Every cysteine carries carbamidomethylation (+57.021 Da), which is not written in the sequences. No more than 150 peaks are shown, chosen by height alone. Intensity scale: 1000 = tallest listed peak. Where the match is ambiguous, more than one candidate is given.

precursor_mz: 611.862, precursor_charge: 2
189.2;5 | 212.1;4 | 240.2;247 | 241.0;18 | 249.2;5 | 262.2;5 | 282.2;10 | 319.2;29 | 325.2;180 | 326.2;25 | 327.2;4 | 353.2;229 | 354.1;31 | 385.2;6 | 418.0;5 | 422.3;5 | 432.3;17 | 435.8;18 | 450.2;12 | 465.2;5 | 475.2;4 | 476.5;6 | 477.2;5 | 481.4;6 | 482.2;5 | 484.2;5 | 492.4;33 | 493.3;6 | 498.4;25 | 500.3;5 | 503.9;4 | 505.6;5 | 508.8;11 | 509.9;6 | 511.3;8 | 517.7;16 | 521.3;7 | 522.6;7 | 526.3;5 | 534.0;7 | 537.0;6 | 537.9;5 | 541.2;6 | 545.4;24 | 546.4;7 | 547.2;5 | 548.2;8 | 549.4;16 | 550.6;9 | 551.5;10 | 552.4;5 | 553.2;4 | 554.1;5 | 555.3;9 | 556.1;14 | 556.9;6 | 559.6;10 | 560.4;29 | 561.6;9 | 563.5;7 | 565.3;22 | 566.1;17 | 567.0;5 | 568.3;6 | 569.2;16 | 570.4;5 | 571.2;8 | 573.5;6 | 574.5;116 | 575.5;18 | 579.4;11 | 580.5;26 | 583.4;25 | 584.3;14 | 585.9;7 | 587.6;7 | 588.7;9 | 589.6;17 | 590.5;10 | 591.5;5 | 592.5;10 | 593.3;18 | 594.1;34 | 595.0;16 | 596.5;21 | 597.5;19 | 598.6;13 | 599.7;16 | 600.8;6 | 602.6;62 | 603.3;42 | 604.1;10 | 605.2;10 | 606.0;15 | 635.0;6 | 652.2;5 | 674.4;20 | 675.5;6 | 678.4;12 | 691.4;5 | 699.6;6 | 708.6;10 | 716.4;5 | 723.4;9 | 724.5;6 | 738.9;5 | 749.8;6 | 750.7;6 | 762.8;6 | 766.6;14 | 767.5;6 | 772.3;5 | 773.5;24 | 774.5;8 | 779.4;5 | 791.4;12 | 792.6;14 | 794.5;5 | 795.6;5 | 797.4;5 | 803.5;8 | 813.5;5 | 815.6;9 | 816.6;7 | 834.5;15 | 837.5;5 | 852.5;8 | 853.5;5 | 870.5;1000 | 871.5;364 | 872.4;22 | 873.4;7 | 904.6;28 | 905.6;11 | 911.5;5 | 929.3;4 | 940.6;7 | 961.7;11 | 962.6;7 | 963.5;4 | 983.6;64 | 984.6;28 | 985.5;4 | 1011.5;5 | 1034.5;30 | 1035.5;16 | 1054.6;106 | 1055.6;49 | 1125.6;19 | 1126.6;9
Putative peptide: PAALPVELLGSR
Conf.: 99%
Modified residues: none
Theoretical neutral mass: 1221.7081 Da
Bond coverage: 5 of 11
Residues the ladder does not order: P1-A2, P5-E7, G10-R12
Assigned peaks:
  870.5 y_8
  871.5 y_8 isotope
  240.2 b_3
  353.2 b_4
  325.2 a_4
  1054.6 y_10
  983.6 y_9
  1055.6 y_10 isotope
  492.4 y_9^2+
  354.1 b_4 isotope
  319.2 y_3
  984.6 y_9 isotope
  904.6 b_9
  545.4 y_5
  905.6 b_9 isotope
  546.4 y_5 isotope

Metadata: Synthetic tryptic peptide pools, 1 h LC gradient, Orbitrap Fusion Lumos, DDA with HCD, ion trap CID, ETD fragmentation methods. Sample details: run type: standard; material: synthetic tryptic peptide pool. Fragmented by CID. Low-resolution MS/MS; allow 0.5 m/z on fragment masses. Material: synthetic peptides.